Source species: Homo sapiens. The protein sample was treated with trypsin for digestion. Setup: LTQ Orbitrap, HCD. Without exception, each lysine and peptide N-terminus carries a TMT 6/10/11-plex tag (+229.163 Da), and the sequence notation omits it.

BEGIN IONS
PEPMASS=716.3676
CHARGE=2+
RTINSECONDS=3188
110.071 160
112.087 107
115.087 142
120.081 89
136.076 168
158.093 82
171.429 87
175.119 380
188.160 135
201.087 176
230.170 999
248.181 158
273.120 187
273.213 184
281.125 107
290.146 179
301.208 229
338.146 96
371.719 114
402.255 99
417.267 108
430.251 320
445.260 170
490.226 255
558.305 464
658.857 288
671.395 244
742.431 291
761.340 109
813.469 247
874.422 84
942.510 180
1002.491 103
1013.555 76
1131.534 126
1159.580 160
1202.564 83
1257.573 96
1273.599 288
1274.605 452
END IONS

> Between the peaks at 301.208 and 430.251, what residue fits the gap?
The gap equals 129.043 and corresponds to glutamate (E), which has a residue mass of 129.043.

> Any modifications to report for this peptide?
None to report.

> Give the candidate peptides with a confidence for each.
AEQLAAEAERD, probability 99%

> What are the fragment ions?
imm R-NH3: 112.087
internal AE: 201.087
whole tag: 230.170
y2-NH3: 273.120
a1: 273.213
y2: 290.146
b1: 301.208
a2: 402.255
b2: 430.251
y4: 490.226
b3: 558.305
b4: 671.395
b5: 742.431
y7: 761.340
b6: 813.469
y8: 874.422
b7: 942.510
y9: 1002.491
b8: 1013.555
y10: 1131.534

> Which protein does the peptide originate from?
Pre-mRNA-splicing factor SYF1 (XAB2, Q9HCS7), residues 776 to 786.

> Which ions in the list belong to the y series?
y2, y4, y7, y8, y9 and y10.

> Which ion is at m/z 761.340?
The ion observed at m/z 761.340 is y7. It represents the last 7 residues (AAEAERD), charge 1+.

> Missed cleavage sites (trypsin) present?
Missed cleavage count: 1; located after R10.